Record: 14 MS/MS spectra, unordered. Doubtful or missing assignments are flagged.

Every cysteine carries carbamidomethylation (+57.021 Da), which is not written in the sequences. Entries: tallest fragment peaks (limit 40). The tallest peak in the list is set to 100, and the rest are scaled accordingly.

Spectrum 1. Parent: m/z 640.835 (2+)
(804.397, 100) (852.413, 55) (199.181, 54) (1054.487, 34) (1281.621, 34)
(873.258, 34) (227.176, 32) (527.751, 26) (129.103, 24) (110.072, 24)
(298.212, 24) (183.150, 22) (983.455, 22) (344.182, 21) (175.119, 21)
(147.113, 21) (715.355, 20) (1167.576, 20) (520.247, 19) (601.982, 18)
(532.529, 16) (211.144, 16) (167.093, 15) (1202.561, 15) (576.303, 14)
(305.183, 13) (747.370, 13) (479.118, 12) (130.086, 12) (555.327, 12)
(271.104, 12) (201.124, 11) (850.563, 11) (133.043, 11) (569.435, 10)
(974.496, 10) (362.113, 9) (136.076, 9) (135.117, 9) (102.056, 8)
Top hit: LLAMHCHLGTK, 99%
Explained intensity: 47%
Order not fixed by the main ion series: H7-L8, G9-T10
Peak identities: 110.072 = H immonium | 129.103 = y1-H2O | 130.086 = y1-NH3 | 133.043 = C(cam) immonium | 147.113 = y1 | 199.181 = a2 | 227.176 = b2 | 298.212 = b3 | 305.183 = y3 | 527.751 = y9^2 | 555.327 = y5 | 715.355 = y6 | 852.413 = y7 | 983.455 = y8 | 1054.487 = y9 | 1167.576 = y10

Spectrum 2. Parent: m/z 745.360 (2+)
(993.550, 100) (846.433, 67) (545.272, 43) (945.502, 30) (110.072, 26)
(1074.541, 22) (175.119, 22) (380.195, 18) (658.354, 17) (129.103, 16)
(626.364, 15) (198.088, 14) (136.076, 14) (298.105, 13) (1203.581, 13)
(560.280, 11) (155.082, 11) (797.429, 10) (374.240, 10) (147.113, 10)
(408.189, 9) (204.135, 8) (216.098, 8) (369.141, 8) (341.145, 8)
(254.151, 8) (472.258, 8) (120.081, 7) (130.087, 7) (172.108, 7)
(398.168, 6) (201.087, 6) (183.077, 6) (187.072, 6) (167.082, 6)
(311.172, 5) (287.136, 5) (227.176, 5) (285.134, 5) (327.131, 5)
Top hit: GSAAEEVTSLPSADR, 99%
Explained intensity: 43%
Order not fixed by the main ion series: G1-A3, T8-S9, P11-D14
Peak identities: 175.119 = y1 | 183.077 = int(AE-H2O) | 187.072 = int(AD) | 198.088 = b3-H2O | 201.087 = int(AE) | 216.098 = b3 | 287.136 = b4 | 398.168 = b5-H2O | 545.272 = y5 | 658.354 = y6 | 846.433 = y8 | 945.502 = y9 | 1074.541 = y10 | 1203.581 = y11

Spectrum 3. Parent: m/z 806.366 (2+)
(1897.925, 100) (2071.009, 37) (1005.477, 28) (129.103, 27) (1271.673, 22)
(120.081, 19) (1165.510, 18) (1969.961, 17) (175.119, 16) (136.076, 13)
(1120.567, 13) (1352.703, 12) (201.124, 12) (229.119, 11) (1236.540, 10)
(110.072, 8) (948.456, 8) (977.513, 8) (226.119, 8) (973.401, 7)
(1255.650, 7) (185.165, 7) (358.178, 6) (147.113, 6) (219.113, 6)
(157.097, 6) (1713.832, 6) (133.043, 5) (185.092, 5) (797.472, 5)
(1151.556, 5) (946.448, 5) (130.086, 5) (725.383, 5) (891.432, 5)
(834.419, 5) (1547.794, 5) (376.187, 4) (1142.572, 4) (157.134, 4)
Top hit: EVFACGGGGEVTLCR, 99%
Explained intensity: 30%
Order not fixed by the main ion series: E1-V2, G9-C14
Peak identities: 120.081 = F immonium | 133.043 = C(cam) immonium | 175.119 = y1 | 201.124 = a2 | 229.119 = b2 | 358.178 = b3-H2O | 376.187 = b3 | 834.419 = y7 | 891.432 = y8 | 948.456 = y9 | 1005.477 = y10 | 1165.510 = y11 | 1236.540 = y12

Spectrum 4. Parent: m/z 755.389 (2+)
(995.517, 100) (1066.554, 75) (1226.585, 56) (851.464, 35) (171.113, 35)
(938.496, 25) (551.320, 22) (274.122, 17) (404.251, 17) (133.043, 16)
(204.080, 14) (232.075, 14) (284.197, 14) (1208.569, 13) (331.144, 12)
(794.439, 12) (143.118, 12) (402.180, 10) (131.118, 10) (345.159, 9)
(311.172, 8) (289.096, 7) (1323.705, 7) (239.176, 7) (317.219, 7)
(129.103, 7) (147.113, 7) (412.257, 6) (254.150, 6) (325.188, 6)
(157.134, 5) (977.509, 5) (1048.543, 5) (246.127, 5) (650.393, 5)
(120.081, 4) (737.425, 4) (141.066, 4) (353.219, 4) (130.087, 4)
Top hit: VAICAGSGGSVFSGLK, 99%
Explained intensity: 88%
Order not fixed by the main ion series: V1-A2, G14-L15
Peak identities: 120.081 = F immonium | 129.103 = y1-H2O | 130.087 = y1-NH3 | 133.043 = C(cam) immonium | 143.118 = a2 | 147.113 = y1 | 171.113 = b2 | 204.080 = int(CA-CO) | 232.075 = int(CA) | 246.127 = int(IC-CO) | 274.122 = int(IC) | 284.197 = b3 | 289.096 = int(CAG) | 317.219 = y3 | 345.159 = int(AIC) | 402.180 = int(ICAG) | 404.251 = y4 | 551.320 = y5 | 650.393 = y6 | 737.425 = y7 | 794.439 = y8 | 851.464 = y9 | 938.496 = y10 | 977.509 = y11-H2O | 995.517 = y11 | 1048.543 = y12-H2O | 1066.554 = y12 | 1208.569 = y13-H2O | 1226.585 = y13

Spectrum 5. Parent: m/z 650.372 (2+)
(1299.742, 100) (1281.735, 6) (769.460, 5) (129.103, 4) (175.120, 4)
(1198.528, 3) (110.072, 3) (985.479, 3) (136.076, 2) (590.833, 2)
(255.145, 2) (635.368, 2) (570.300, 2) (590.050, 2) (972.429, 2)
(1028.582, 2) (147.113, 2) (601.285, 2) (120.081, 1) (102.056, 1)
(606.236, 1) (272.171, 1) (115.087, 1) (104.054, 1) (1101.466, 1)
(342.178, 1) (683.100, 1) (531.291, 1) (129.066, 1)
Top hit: VSTSRPISISPR, 90%
Explained intensity: 72%
Order not fixed by the main ion series: V1-R5, P6-S10
Peak identities: 175.120 = y1 | 255.145 = y2-NH3 | 272.171 = y2 | 342.178 = y3-NH3 | 531.291 = b5 | 769.460 = y7 | 1028.582 = b10 | 1299.742 = p

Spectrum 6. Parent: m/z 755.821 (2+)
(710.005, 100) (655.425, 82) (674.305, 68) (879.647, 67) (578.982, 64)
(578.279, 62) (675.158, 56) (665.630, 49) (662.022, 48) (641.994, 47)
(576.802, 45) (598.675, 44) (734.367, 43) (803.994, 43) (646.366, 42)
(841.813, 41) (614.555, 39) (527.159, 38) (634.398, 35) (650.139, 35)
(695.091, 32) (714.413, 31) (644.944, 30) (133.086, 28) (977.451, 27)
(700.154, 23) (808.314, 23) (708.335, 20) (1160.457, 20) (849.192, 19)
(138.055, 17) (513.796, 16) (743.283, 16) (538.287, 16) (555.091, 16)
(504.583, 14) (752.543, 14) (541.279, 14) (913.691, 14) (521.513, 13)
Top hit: AAM(ox)DENEGVGSDATK, 60%; alternatively other, 40%
Peak identities: 578.279 = y6 | 734.367 = y8 | 977.451 = y10

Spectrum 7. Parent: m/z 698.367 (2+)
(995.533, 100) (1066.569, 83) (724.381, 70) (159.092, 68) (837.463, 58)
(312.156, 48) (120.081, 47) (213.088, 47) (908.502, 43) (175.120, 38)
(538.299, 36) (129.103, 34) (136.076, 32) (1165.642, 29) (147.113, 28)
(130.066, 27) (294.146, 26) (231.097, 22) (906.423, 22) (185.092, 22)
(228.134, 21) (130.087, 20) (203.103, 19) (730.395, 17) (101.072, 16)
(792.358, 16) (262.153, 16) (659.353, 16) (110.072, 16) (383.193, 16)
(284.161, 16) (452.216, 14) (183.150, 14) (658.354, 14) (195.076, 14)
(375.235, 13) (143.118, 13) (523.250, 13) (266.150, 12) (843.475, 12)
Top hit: ETVASALWYLSR, 99%
Explained intensity: 62%
Order not fixed by the main ion series: E1-T2
Peak identities: 136.076 = Y immonium | 159.092 = W immonium | 175.120 = y1 | 203.103 = a2 | 213.088 = b2-H2O | 231.097 = b2 | 262.153 = y2 | 312.156 = b3-H2O | 375.235 = y3 | 383.193 = b4-H2O | 538.299 = y4 | 724.381 = y5 | 837.463 = y6 | 908.502 = y7 | 995.533 = y8 | 1066.569 = y9 | 1165.642 = y10

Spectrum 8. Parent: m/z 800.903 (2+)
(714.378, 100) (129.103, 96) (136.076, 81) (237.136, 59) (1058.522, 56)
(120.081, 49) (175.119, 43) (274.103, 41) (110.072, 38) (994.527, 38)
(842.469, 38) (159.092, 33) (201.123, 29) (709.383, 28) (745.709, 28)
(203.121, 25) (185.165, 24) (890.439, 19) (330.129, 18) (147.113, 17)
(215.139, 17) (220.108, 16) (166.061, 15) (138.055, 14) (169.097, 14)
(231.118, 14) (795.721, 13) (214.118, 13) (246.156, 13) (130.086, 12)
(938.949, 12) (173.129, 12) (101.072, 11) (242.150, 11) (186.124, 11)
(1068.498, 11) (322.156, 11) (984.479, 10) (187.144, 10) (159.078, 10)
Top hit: SADLDAWKPEEALR, 90%
Explained intensity: 26%
Order not fixed by the main ion series: S1-A2, L4-W7, E10-L13
Peak identities: 159.078 = b2 | 159.092 = W immonium | 175.119 = y1 | 274.103 = b3 | 330.129 = int(EEA) | 714.378 = y6 | 842.469 = y7 | 984.479 = b9

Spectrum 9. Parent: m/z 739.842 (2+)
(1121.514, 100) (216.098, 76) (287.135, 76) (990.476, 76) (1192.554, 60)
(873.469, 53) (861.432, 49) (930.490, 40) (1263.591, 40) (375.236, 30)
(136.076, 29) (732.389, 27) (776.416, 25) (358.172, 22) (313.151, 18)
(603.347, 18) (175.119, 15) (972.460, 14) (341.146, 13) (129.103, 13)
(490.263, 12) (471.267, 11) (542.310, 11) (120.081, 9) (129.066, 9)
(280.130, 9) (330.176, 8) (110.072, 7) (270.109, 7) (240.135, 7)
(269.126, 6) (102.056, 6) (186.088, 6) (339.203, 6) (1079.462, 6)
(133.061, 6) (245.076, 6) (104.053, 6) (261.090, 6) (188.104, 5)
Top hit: TNAAMEEELDSLR, 99%
Explained intensity: 72%
Order not fixed by the main ion series: T1-N2, S11-L12
Peak identities: 102.056 = E immonium | 104.053 = M immonium | 175.119 = y1 | 186.088 = int(NA) | 188.104 = a2 | 216.098 = b2 | 261.090 = int(ME) | 269.126 = b3-H2O | 270.109 = b3-NH3 | 287.135 = b3 | 330.176 = a4 | 341.146 = b4-NH3 | 358.172 = b4 | 375.236 = y3 | 490.263 = y4 | 603.347 = y5 | 732.389 = y6 | 861.432 = y7 | 972.460 = y8-H2O | 990.476 = y8 | 1121.514 = y9 | 1192.554 = y10 | 1263.591 = y11

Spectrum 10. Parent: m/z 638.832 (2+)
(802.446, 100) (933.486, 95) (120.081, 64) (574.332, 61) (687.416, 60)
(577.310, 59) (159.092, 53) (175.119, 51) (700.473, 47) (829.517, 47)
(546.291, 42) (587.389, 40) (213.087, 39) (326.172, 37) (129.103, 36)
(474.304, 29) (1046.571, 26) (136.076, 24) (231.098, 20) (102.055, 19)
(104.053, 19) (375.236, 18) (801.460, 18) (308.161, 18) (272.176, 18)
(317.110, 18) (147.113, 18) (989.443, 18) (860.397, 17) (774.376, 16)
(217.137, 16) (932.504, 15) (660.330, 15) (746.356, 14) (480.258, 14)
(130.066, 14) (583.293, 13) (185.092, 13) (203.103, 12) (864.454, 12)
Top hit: SDNMELIVSLR, 99%
Explained intensity: 23%
Order not fixed by the main ion series: S1-N3, S9-L10
Peak identities: 102.055 = E immonium | 104.053 = M immonium | 175.119 = y1 | 317.110 = b3 | 375.236 = y3 | 474.304 = y4 | 587.389 = y5 | 700.473 = y6 | 829.517 = y7

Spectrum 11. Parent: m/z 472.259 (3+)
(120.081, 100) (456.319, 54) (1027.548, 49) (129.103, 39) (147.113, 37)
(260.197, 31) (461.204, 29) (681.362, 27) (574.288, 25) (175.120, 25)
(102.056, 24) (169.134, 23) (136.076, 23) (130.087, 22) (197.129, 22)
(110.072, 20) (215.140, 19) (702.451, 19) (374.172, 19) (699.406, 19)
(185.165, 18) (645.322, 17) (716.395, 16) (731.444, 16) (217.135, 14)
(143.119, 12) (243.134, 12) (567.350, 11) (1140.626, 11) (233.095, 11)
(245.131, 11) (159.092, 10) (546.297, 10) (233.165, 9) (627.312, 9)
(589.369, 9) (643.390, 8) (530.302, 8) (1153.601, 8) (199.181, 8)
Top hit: SPFELAANEPVLK, 99%
Explained intensity: 63%
Order not fixed by the main ion series: S1-E4, N8-E9, P10-V11
Peak identities: 102.056 = E immonium | 120.081 = F immonium | 129.103 = y1-H2O | 130.087 = y1-NH3 | 147.113 = y1 | 169.134 = int(PV-CO) | 197.129 = int(PV) | 215.140 = int(EL-CO) | 217.135 = int(PF-CO) | 243.134 = int(EL) | 245.131 = int(PF) | 260.197 = y2 | 374.172 = int(PFE) | 456.319 = y4 | 461.204 = b4 | 567.350 = y5-H2O | 574.288 = b5 | 627.312 = b6-H2O | 645.322 = b6 | 699.406 = y6

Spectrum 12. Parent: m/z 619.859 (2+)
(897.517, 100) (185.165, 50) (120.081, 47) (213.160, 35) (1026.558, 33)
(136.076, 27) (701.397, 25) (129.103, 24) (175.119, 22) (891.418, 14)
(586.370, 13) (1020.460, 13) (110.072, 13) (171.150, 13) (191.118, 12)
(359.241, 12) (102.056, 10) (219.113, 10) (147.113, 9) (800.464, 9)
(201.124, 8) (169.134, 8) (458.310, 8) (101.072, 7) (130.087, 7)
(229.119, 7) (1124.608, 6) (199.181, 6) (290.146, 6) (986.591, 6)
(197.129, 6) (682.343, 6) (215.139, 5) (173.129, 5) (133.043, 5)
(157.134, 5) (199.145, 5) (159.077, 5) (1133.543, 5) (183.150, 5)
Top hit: LVEPVDQVALR, 99%
Explained intensity: 58%
Order not fixed by the main ion series: L1-V2, A9-L10
Peak identities: 101.072 = Q immonium | 102.056 = E immonium | 169.134 = int(PV-CO) | 175.119 = y1 | 185.165 = a2 | 197.129 = int(PV) | 201.124 = int(VE-CO) | 213.160 = b2 | 229.119 = int(VE) | 359.241 = y3 | 458.310 = y4 | 586.370 = y5 | 701.397 = y6 | 800.464 = y7 | 897.517 = y8 | 1026.558 = y9

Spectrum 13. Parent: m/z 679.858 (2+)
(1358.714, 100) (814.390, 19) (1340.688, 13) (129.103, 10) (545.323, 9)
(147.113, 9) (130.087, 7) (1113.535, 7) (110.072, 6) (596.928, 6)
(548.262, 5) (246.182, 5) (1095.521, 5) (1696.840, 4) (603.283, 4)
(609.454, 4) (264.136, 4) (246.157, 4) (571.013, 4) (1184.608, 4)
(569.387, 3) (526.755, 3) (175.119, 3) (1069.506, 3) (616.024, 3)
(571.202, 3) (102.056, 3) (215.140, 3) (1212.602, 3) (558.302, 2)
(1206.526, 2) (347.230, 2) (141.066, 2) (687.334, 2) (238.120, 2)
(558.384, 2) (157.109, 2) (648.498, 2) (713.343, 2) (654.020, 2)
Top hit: RPEACVTPTTVK, 90%
Explained intensity: 67%
Order not fixed by the main ion series: R1-V6, P8-T9
Peak identities: 102.056 = E immonium | 129.103 = y1-H2O | 130.087 = y1-NH3 | 147.113 = y1 | 246.182 = y2 | 347.230 = y3 | 545.323 = y5 | 548.262 = b10-H2O^2 | 713.343 = b6 | 814.390 = b7 | 1095.521 = b10-H2O | 1113.535 = b10 | 1184.608 = y11-H2O | 1212.602 = b11 | 1358.714 = p

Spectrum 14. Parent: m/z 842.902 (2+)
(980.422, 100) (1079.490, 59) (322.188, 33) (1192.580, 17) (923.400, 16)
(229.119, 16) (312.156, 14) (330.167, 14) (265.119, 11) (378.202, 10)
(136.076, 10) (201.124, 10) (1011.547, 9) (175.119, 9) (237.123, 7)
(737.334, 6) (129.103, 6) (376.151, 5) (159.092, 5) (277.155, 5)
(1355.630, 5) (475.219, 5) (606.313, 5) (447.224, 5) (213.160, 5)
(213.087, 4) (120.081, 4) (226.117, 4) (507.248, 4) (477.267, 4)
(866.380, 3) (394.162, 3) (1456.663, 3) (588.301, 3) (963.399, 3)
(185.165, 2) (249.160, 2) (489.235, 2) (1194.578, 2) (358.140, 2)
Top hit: VETYLVGGENWDFR, 98%
Explained intensity: 91%
Order not fixed by the main ion series: V1-E2, N10-D12
Peak identities: 120.081 = F immonium | 136.076 = Y immonium | 159.092 = W immonium | 175.119 = y1 | 185.165 = int(LV-CO) | 201.124 = a2 | 213.160 = int(LV) | 229.119 = b2 | 237.123 = int(TY-CO) | 249.160 = int(YL-CO) | 265.119 = int(TY) | 277.155 = int(YL) | 312.156 = b3-H2O | 322.188 = y2 | 330.167 = b3 | 376.151 = int(ETY-H2O) | 378.202 = int(TYL) | 394.162 = int(ETY) | 475.219 = b4-H2O | 477.267 = int(TYLV) | 507.248 = int(ETYL) | 588.301 = b5-H2O | 606.313 = b5 | 737.334 = y5 | 866.380 = y6 | 923.400 = y7 | 963.399 = y8-NH3 | 980.422 = y8 | 1079.490 = y9 | 1192.580 = y10 | 1355.630 = y11

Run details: Sample: Trypanosoma brucei. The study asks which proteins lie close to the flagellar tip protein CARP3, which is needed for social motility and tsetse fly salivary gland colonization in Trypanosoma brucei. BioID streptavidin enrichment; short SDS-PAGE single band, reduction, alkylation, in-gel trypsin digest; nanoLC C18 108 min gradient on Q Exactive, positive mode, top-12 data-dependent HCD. The proteins underwent trypsin digestion. Mass spectrometer used: Q Exactive. These are deconvoluted peaks, so an ion of higher charge, the precursor included, can appear at its 1+ m/z.